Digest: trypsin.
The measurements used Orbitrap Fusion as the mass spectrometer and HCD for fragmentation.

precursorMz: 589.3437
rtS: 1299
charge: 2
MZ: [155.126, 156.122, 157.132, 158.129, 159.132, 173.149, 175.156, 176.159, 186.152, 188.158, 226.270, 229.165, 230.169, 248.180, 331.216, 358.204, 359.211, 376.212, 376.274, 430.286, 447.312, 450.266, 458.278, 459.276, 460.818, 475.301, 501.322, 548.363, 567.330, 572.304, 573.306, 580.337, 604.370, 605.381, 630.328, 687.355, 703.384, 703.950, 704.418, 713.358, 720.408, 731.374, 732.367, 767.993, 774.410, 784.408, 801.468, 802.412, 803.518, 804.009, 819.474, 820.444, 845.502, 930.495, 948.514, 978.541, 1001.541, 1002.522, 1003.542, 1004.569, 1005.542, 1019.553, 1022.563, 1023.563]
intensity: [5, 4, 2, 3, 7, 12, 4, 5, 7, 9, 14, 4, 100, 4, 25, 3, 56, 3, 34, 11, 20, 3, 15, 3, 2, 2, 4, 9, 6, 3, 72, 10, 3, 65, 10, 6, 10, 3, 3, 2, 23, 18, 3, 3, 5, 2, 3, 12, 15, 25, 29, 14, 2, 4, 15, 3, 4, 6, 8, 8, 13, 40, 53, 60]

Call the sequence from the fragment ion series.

Given a precursor m/z of 589.3437 and a charge of 2+, the neutral mass equals 1176.673 Da.

The y series goes from the C-terminus, and its starting value is water plus a proton (19.018):
y1 376.274: +357.256 = K(+229.16)
y2 447.312: +71.038 = A
y3 548.363: +101.051 = T
y4 605.381: +57.018 = G
y5 720.408: +115.027 = D
y6 819.474: +99.066 = V
Last y ion to MH+: 358.21 = E with the terminal +229.16

b series | from N-terminus | start H+ (1.007):
b1 359.211: +358.204 = E with the terminal +229.16
b2 458.278: +99.067 = V
b3 573.306: +115.028 = D
b4 630.328: +57.022 = G
b5 731.374: +101.046 = T
b6 802.412: +71.038 = A
Last b ion to whole peptide (MH+, less water): 357.26 = K(+229.16)

Answer: the peptide is [TMT6plex]-EVDGTAK[TMT6plex], with calculated mass 1176.676 Da.

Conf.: very strong, 99%
Peak identities: intact tag (230.169), a1 (331.216), b1 (359.211), y1 (376.274), a2 (430.286), y2 (447.312), b2 (458.278), y3 (548.363), b3 (573.306), prec-18^2 (580.337), y4 (605.381), b4 (630.328), y5-17 (703.384), b5-18 (713.358), y5 (720.408), b5 (731.374), b6-18 (784.408), y6-18 (801.468), b6 (802.412), y6 (819.474)